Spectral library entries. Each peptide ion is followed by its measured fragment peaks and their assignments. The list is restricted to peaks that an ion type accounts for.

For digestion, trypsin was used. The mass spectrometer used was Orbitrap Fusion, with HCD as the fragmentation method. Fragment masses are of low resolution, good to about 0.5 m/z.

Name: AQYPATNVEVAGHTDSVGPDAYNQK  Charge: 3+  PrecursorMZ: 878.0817
BEGIN PEAKS
> 136.06;124 <imm. Y>
> 183.07;269 <b2-NH3>
> 200.12;977 <b2>
> 363.16;168 <b3>
> 738.37;78 <y6>
> 746.28;77 <b7>
> 780.52;72 <y15 2+>
> 835.34;102 <y7>
> 892.38;154 <y8>
> 894.69;102 <y17 2+>
> 943.99;75 <y18 2+>
> 1051.76;101 <y20 2+>
> 1078.54;72 <y10>
> 1087.33;125 <y21 2+>
> 1135.84;1000 <y22 2+>
> 1217.26;374 <y23 2+>
END PEAKS
Estimated probability: 99%

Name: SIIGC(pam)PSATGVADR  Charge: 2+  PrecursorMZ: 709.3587
BEGIN PEAKS
> 173.19;225 <a2>
> 175.09;118 <y1>
> 201.08;241 <b2>
> 314.21;89 <b3>
> 345.15;138 <y7 2+>
> 361.14;57 <y3>
> 371.19;74 <b4>
> 437.42;127 <y9 2+>
> 443.27;52 <y4-NH3>
> 517.30;121 <y5 or a5>
> 524.43;131 <y10 2+>
> 609.45;85 <y12 2+>
> 618.21;110 <y6>
> 642.32;57 <b6>
> 701.42;56 <a7>
> 873.42;1000 <y9>
> 874.38;535 <y9 isotope>
> 1047.44;88 <y10>
> 1104.44;359 <y11>
> 1105.45;304 <y11 isotope>
> 1217.56;65 <y12>
END PEAKS
Estimated probability: 90%

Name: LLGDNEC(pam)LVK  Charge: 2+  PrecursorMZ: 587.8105
BEGIN PEAKS
> 129.12;51 <y1-H2O>
> 130.09;52 <y1-NH3>
> 147.09;112 <y1>
> 199.19;729 <a2>
> 227.18;187 <b2>
> 229.09;72 <y2-NH3>
> 246.20;101 <y2>
> 342.18;77 <y3-NH3>
> 531.35;135 <y9 2+>
> 533.31;85 <y4>
> 578.64;134 <precursor-H2O 2+>
> 776.42;101 <y6>
> 891.46;54 <y7>
> 948.47;1000 <y8>
> 949.42;459 <y8 isotope>
> 1061.52;156 <y9>
> 1062.51;84 <y9 isotope>
END PEAKS
Estimated probability: 90%

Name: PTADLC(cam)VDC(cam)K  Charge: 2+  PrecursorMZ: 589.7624
BEGIN PEAKS
> 129.14;315 <y1-H2O>
> 171.03;606 <a2>
> 181.08;235 <b2-H2O>
> 199.07;553 <b2>
> 307.13;729 <y2>
> 385.23;470 <b4>
> 422.30;233 <y3>
> 498.44;283 <b5>
> 521.29;266 <y4>
> 580.97;392 <precursor-H2O 2+>
> 581.64;255 <precursor-NH3 2+>
> 681.36;279 <y5>
> 909.38;375 <y7>
> 980.49;1000 <y8>
> 981.48;368 <y8 isotope>
> 1081.44;761 <y9>
> 1082.43;410 <y9 isotope>
END PEAKS
Estimated probability: 99%